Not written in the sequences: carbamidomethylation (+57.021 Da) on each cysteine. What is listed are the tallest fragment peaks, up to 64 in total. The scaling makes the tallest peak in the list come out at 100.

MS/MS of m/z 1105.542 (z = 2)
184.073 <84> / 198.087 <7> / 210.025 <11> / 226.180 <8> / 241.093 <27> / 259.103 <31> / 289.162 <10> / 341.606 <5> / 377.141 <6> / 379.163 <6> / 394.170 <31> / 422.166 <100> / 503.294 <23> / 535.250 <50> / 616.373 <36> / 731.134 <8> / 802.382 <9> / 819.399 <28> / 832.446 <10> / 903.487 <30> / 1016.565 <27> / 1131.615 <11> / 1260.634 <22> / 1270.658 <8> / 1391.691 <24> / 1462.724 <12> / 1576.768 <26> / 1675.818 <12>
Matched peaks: y2 289.162, y4 503.294, y5 616.373, y7 832.446, y8 903.487, y9 1016.565, y10 1131.615, y11 1260.634, y12 1391.691, y13 1462.724, y14 1576.768, y15 1675.818, b2 259.103, b3 422.166, b4 535.250, b7 819.399, b2-H2O 241.093, b7-NH3 802.382, a3 394.170
Peptide call: [+43.0058]-TNYIVNAMEDIATDITLNR, fairly high, 90%
Share of listed intensity explained: 78%; Bonds covered: 14 of 18; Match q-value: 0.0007; Order not fixed by the main ion series: T1-N2, T13-D14, T16-L17, N18-R19

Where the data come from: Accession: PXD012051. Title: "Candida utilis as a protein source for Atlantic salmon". Taxonomy: Salmo salar. Experimental condition: material: blood plasma. The digesting enzyme was trypsin. Instrument of acquisition: Q Exactive.